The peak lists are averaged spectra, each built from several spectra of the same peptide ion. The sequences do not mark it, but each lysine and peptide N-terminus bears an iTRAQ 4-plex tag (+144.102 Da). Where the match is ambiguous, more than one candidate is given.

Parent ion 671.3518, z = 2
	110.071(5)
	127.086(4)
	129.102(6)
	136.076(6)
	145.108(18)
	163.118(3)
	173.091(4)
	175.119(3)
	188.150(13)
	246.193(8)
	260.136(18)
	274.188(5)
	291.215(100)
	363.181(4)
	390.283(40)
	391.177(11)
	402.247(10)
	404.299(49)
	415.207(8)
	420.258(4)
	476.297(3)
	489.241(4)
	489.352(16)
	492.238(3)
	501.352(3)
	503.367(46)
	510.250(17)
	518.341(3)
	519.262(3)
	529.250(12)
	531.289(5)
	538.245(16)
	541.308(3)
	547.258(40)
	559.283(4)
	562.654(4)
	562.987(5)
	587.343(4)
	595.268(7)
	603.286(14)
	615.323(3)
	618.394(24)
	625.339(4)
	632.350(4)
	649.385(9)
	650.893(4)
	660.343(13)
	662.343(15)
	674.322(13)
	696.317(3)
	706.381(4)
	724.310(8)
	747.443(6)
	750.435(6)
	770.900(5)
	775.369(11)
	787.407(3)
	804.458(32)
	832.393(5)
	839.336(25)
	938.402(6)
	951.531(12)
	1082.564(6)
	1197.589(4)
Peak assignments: cleaved tag (145.108); b1 (260.136); y1-NH3 (274.188); y1 (291.215); a2 (363.181); b2 (391.177); y2 (404.299); y3 (503.367); a3 (510.250); b3 (538.245); b4 (595.268); y4 (618.394); prec-H2O²⁺ (662.343); a5 (696.317); b5 (724.310); y5 (747.443); y6 (804.458); b6 (839.336); b7 (938.402); y7 (951.531); y8 (1082.564)
Best candidate: DMFGEDVLK [0.99]
Modifications: only the fixed ones
Explained intensity: 57%
Bonds covered: 8 of 8
Residues the ladder does not order: none

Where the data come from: Organism of origin: Plasmodium falciparum. The peptide ions were fragmented by HCD.